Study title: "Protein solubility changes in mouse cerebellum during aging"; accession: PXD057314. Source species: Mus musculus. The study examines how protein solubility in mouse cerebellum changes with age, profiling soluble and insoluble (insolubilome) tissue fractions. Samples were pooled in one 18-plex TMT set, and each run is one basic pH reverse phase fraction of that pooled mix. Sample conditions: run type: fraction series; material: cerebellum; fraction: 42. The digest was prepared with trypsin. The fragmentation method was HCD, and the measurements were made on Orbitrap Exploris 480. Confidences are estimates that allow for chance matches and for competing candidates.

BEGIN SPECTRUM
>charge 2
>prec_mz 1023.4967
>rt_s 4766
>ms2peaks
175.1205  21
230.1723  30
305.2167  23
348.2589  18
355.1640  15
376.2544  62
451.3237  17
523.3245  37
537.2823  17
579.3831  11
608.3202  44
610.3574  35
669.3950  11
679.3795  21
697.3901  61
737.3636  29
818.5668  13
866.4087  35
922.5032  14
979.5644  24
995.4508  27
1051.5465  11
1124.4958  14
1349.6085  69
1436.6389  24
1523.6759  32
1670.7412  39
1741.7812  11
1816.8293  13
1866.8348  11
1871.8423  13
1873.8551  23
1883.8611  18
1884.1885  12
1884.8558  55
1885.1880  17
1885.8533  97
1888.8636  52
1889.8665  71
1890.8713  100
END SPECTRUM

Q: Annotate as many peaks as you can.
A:
y1 +R	175.1205
y5	537.2823
y6 +A	608.3202
y7 +E	737.3636
y8 +E	866.4087
y9 +E	995.4508
y10 +E	1124.4958
y12 +PQ	1349.6085
y13 +S	1436.6389
y14 +S	1523.6759
y15 +F	1670.7412
b1 +[+304.2071]-A	376.2544
b2 +F	523.3245
b3 +S	610.3574
b4 +S	697.3901
b6 +PQ	922.5032
b7 +E	1051.5465
b4-H2O	679.3795
a1	348.2589
a4	669.3950
int. PQE	355.1640
whole tag	305.2167

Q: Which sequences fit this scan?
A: {"[+304.2071]-AFSSPQEEEEAGFTGR": "99%"}

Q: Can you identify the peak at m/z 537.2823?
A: m/z 537.2823 = y5; the last 5 residues (GFTGR), charge 1+.

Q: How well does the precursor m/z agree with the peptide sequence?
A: theoretical_mz=1023.4904; error=+6.2 ppm.

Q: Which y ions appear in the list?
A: y1, y5, y6, y7, y8, y9, y10, y12, y13, y14 and y15.